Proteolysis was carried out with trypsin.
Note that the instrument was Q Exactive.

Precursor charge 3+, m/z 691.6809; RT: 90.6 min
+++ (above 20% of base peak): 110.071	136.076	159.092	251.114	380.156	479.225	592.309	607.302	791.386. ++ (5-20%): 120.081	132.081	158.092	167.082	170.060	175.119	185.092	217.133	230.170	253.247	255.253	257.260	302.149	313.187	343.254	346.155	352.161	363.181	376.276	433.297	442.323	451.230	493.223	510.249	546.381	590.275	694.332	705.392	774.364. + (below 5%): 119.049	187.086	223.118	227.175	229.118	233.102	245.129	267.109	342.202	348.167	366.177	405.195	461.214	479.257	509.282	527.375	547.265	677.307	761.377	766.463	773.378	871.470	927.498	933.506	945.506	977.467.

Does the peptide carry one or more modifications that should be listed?
Yes. On the peptide: acetylation on the N-terminus.

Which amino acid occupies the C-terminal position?
Arginine, i.e. R.

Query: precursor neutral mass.
A neutral mass of 2072.021 Da follows from (m/z − 1.00728) × 3.

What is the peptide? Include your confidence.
{"(ac)-AHEVILLDYWPSPFGMR": "very strong"}

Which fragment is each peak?
110.071 Imm-H; 120.081 Imm-F; 136.076 Imm-Y; 158.092 y1-NH3; 159.092 Imm-W; 167.082 int. PS-H2O; 175.119 y1; 185.092 int. PS; 217.133 int. PF-CO; 223.118 a2; 227.175 int. IL; 229.118 int. EV; 233.102 b2-H2O; 245.129 int. PF; 251.114 b2; 267.109 int. HE; 302.149 int. PFG; 342.202 int. EVI; 346.155 y3-NH3; 348.167 int. HEV-H2O; 352.161 a3; 363.181 y3; 366.177 int. HEV; 380.156 b3; 451.230 a4; 461.214 b4-H2O; 479.225 b4; 479.257 int. HEVI; 493.223 y4-NH3; 510.249 y4; 590.275 y5-NH3; 592.309 b5; 607.302 y5; 677.307 y6-NH3; 694.332 y6; 705.392 b6; 773.378 y7-H2O; 774.364 y7-NH3; 791.386 y7; 933.506 b8; 977.467 y8

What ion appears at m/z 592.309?
That peak, m/z 592.309, is b5: the first 5 residues (AHEVI), charge 1+.

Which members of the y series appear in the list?
y1, y3, y4, y5, y6, y7 and y8.

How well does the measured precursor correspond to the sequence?
m/z calculated: 691.6803. Resulting error: +0.9 ppm.